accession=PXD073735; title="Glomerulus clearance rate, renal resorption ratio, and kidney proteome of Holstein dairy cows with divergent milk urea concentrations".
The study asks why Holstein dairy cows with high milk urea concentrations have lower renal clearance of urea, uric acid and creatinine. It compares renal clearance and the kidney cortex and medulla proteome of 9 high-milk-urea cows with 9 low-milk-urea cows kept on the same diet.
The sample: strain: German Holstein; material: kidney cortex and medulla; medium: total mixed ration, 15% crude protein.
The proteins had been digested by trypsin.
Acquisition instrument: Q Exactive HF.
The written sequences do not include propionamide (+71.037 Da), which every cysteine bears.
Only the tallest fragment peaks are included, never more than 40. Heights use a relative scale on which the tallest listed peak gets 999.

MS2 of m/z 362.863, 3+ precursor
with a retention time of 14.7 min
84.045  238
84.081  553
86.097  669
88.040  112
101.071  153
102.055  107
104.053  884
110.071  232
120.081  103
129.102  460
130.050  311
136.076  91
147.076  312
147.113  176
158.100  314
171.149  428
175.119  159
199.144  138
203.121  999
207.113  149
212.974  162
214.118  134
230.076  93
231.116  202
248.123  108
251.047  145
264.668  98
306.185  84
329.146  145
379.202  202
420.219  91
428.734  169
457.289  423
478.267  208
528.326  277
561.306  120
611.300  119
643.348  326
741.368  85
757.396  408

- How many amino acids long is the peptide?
  It contains 10 residues.

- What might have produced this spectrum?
  MVVNDAGRPK
Estimated confidence: 99%

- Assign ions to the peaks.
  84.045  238 [?]
84.081  553 [immonium K-NH3]
86.097  669 [?]
88.040  112 [immonium D]
101.071  153 [?]
102.055  107 [?]
104.053  884 [immonium M]
110.071  232 [?]
120.081  103 [?]
129.102  460 [y1-H2O]
130.050  311 [?]
136.076  91 [?]
147.076  312 [?]
147.113  176 [y1]
158.100  314 [?]
171.149  428 [int(VV-CO)]
175.119  159 [?]
199.144  138 [int(VV)]
203.121  999 [a2]
207.113  149 [?]
212.974  162 [?]
214.118  134 [int(VN)]
230.076  93 [int(ND)]
231.116  202 [b2]
248.123  108 [?]
251.047  145 [?]
264.668  98 [y5^2]
306.185  84 [?]
329.146  145 [int(VND)]
379.202  202 [y7^2]
420.219  91 [y8-NH3^2]
428.734  169 [y8^2]
457.289  423 [y4]
478.267  208 [y9^2]
528.326  277 [y5]
561.306  120 [?]
611.300  119 [?]
643.348  326 [y6]
741.368  85 [?]
757.396  408 [y7]